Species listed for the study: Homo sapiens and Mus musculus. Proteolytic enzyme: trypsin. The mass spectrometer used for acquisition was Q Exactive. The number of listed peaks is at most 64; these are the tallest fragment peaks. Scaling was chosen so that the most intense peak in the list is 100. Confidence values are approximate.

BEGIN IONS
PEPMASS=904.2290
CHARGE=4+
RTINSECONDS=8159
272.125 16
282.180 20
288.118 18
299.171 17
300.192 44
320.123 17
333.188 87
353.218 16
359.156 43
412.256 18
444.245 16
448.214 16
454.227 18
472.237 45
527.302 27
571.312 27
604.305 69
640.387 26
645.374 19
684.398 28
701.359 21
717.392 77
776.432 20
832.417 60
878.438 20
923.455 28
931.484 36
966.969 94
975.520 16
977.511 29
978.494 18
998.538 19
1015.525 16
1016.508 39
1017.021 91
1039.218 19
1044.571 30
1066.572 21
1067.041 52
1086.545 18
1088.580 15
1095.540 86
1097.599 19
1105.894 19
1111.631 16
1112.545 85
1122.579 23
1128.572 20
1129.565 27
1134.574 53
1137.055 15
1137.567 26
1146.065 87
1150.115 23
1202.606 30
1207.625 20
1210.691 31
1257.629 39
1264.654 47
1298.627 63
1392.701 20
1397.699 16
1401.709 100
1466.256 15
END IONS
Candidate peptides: {"VLSAEALKPGMLLTGTVSSLEDHGYLVDIGVDGTR": "99%"}
Mods: none | Calculated mass: 3612.8709 Da | Share of listed intensity explained: 62% | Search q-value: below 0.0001 | Protein: Protein RRP5 homolog (PDCD11, Q14690) | Organism: Homo sapiens | Neutral mass: 3612.887 Da
Fragment assignments:
272.13: int(AEA)
282.18: b3-H2O+
288.12: int(SAE)
300.19: b3+
333.19: y3+
353.22: b4-H2O+
359.16: int(SAEA)
448.21: y4+
571.31: b6+
604.31: y6+
684.40: b7+
701.36: y13++
717.39: y7+
832.42: y8+
923.46: y17++
931.48: y9+
966.97: y18++
977.51: y28+++
1016.51: y19++
1044.57: y10+
1067.04: y20++
1086.55: y21-H2O++
1095.54: y21++
1097.60: b11+
1134.57: y33+++
1137.06: y22-H2O++
1146.07: y22++
1202.61: y23++
1207.63: y11+
1210.69: b12+
1264.65: y12+
1392.70: y27-H2O++
1401.71: y13+